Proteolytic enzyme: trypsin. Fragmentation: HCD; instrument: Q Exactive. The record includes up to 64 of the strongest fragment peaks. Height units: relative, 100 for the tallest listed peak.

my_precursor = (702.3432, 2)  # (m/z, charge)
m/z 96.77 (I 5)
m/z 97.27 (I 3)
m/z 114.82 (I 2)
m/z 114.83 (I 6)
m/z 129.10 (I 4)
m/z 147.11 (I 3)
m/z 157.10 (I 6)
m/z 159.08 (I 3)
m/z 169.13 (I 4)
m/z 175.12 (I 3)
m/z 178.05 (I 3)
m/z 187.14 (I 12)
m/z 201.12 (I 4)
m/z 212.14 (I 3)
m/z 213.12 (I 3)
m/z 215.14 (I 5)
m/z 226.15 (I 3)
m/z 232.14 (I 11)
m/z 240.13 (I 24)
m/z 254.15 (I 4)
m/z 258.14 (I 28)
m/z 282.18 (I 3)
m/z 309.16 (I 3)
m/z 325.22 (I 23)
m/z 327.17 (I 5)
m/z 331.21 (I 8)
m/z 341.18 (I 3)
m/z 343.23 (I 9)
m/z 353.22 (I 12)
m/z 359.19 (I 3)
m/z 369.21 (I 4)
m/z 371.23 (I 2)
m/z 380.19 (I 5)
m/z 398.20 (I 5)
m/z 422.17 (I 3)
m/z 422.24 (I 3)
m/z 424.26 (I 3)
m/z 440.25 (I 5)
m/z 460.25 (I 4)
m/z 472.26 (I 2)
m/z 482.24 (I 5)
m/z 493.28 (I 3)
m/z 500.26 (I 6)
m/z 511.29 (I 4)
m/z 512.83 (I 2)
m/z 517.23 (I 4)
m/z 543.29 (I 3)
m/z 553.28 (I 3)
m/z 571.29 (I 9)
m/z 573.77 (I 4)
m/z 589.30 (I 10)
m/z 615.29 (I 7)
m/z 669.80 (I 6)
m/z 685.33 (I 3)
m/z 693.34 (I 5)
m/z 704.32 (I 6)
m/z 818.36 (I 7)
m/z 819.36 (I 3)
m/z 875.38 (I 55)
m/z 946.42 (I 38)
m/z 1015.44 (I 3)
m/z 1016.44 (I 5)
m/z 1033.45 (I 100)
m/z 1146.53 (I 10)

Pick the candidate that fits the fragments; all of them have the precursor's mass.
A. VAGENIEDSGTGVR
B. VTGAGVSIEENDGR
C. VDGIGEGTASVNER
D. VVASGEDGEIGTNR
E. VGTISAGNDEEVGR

E, that is, VGTISAGNDEEVGR. Totals of matched b and y ions: 2 for A, 6 for B, 1 for C, 1 for D and 16 for E.

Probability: 99%
Annotated peaks:
- y1, 175.12
- y2, 232.14
- y3, 331.21
- y4, 460.25
- y5, 589.30
- y6, 704.32
- y7, 818.36
- y8, 875.38
- y9, 946.42
- y10, 1033.45
- y10 2+, 517.23
- y11, 1146.53
- y11 2+, 573.77
- b2, 157.10
- b3, 258.14
- b4, 371.23
- y10-H2O, 1015.44
- y12-H2O 2+, 615.29
- b3-H2O, 240.13
- b4-H2O, 353.22
- b5-H2O, 440.25
- b6-H2O, 511.29
- a2, 129.10
- a4, 343.23
- parent-H2O 2+, 693.34
- internal-GT, 159.08
- internal-TI-CO, 187.14
- internal-IS, 201.12
- internal-TI, 215.14
- internal-GTIS, 359.19